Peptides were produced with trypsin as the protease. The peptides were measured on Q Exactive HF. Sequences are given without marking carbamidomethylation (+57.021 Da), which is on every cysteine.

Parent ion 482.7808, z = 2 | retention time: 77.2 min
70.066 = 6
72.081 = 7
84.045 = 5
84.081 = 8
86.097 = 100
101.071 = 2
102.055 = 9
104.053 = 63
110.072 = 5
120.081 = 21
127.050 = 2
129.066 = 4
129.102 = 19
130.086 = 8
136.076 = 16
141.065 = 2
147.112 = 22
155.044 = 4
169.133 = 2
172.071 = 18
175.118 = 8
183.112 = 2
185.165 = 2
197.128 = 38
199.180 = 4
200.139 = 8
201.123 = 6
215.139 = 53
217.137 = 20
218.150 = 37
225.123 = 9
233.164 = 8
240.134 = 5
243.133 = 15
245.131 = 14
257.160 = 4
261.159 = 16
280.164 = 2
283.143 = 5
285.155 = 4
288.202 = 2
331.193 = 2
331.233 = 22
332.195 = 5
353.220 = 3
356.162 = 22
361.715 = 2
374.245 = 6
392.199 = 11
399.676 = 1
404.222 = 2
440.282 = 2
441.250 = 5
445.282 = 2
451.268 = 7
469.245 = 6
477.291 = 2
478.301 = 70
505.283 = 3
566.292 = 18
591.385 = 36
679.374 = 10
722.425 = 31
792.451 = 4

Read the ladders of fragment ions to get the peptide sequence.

The precursor m/z of 482.7808 at charge 2+ translates to a neutral mass of 963.547 Da.

y ladder, read from the C-terminal end, beginning with water plus a proton (19.018):
y1 147.112: +128.094 = K
y2 218.150: +71.038 = A
y3 331.233: +113.083 = L/I
y4 478.301: +147.068 = F
y5 591.385: +113.084 = L/I
y6 722.425: +131.040 = M
Delta mass, final y ion to intact peptide (MH+): 242.13 = a gap consistent with E + L/I, or K + N

So far the sequence reads <gap 242.13>MLFLAK, with masses in place of the unread parts. Read L as L or I.

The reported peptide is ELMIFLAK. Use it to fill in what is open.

The gap of 242.13 is EL, calculated 242.127.
Peptide mass: 963.546 Da (calculated).

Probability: 99%
Fragment matches:
147.112  y1+
218.150  y2+
331.233  y3+
478.301  y4+
591.385  y5+
722.425  y6+
361.715  y6++
243.133  b2+
129.102  y1-H2O+
130.086  y1-NH3+
200.139  y2-H2O+
201.123  y2-NH3+
225.123  b2-H2O+
356.162  b3-H2O+
469.245  b4-H2O+
102.055  a1+
215.139  a2+
217.137  LM-CO internal
233.164  IF-CO internal
245.131  LM internal
261.159  IF internal
332.195  FLA internal
374.245  IFL internal
392.199  MIF internal
445.282  IFLA internal
505.283  LMIF internal
84.045  imm(E-H2O)
84.081  imm(K-NH3)
86.097  imm(L/I)
104.053  imm(M)
120.081  imm(F)